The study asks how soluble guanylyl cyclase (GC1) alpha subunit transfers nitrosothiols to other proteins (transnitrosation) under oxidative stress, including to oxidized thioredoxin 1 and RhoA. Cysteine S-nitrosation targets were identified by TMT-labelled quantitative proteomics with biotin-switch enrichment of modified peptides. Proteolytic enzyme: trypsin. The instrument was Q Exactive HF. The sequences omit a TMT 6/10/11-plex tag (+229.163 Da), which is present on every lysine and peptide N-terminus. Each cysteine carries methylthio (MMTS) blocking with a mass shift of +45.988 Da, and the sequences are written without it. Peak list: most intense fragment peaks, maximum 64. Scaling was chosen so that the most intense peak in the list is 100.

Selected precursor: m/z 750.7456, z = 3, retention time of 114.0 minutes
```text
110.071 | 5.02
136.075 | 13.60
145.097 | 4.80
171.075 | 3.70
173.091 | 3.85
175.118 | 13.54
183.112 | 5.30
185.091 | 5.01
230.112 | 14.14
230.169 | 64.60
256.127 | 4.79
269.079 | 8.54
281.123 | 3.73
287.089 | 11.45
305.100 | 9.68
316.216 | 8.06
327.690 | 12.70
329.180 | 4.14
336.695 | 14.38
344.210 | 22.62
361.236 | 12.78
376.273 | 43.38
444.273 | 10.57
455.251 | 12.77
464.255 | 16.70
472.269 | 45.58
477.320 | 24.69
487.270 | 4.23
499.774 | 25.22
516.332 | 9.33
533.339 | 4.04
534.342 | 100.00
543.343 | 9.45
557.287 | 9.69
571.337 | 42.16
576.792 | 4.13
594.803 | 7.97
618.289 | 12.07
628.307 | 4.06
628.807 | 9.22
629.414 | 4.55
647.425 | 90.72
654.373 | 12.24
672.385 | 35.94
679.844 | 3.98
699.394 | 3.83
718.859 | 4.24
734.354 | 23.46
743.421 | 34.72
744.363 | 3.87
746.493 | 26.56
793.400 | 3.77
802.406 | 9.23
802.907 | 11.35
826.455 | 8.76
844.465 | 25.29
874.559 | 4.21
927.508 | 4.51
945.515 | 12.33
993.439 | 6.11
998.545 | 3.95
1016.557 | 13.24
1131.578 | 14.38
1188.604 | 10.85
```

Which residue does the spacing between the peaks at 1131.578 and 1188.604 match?
The two peaks differ by 57.026; this matches glycine (G), residue mass 57.021.

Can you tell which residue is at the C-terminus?
That is lysine (K).

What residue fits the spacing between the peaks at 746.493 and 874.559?
They sit 128.066 apart, and that matches glutamine (Q) (residue mass 128.059).

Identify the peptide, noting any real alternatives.
NQVTATTADGSTQVIGTK (almost certain, 99%)

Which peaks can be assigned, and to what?
m/z 376.27: y_1
m/z 477.32: y_2
m/z 534.34: y_3
m/z 647.43: y_4
m/z 746.49: y_5
m/z 874.56: y_6
m/z 344.21: b_1
m/z 472.27: b_2
m/z 571.34: b_3
m/z 672.39: b_4
m/z 743.42: b_5
m/z 844.47: b_6
m/z 945.52: b_7
m/z 1016.56: b_8
m/z 1131.58: b_9
m/z 1188.60: b_10
m/z 516.33: y_3-18
m/z 629.41: y_4-18
m/z 654.37: b_4-18
m/z 826.46: b_6-18
m/z 927.51: b_7-18
m/z 998.55: b_8-18
m/z 316.22: a_1
m/z 444.27: a_2
m/z 543.34: a_3
m/z 145.10: int TA-28
m/z 173.09: int TA
m/z 230.11: int TQ
m/z 329.18: int QVT
m/z 230.17: cleaved tag

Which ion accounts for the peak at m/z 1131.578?
m/z 1131.578 is b_9: the first 9 residues (NQVTATTAD), charge 1+.

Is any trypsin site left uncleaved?
Missed cleavages: none.

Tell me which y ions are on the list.
y1, y2, y3, y4, y5 and y6.

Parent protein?
Dihydrolipoyl dehydrogenase, mitochondrial (Dld, Q6P6R2, Rattus norvegicus), residues 160 to 177.